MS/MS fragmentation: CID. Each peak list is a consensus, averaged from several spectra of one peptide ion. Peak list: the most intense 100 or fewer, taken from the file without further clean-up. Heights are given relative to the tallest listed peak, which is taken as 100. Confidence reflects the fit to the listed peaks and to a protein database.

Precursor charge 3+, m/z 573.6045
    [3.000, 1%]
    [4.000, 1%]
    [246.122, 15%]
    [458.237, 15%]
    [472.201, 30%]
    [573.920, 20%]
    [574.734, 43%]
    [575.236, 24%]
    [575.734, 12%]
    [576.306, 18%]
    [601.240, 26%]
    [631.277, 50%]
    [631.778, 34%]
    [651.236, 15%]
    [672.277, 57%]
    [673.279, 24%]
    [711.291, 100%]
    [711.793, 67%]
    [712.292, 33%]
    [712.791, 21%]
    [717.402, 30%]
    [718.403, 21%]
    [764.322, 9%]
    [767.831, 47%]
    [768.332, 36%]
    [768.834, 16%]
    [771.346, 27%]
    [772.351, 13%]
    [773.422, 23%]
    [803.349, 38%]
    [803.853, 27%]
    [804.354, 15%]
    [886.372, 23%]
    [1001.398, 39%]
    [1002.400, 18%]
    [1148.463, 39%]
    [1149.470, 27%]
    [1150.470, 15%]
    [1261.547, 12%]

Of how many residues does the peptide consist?
Number of residues: 14.

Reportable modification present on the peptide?
Yes. On the peptide: carbamidomethylation on C4 and carbamidomethylation on C13.

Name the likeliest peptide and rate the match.
1) IAIC(cam)IFDDVAEHC(cam)R, probability 99%

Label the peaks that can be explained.
711.29  y11^2
711.79  y11^2 isotope
672.28  y5
631.28  y10^2
767.83  y12^2
1148.46  y9
1001.40  y8
803.35  y13^2
768.33  y12^2 isotope
631.78  y10^2 isotope
712.29  y11^2 2nd isotope
472.20  y3
771.35  y6
803.85  y13^2 isotope
1149.47  y9 isotope
601.24  y4
673.28  y5 isotope
886.37  y7
712.79  y11^2 3rd isotope
1002.40  y8 isotope
768.83  y12^2 2nd isotope
1150.47  y9 2nd isotope
458.24  b4
804.35  y13^2 2nd isotope
772.35  y6 isotope
1261.55  y10

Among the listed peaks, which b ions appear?
b4.

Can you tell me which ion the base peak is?
m/z 711.291 represents y11^2, namely the last 11 residues (CIFDDVAEHCR), charge 2+.

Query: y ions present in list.
y3, y4, y5, y6, y7, y8, y9, y10, y11, y12 and y13.

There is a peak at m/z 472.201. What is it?
It is y3 at m/z 472.201: the last 3 residues (HCR), charge 1+.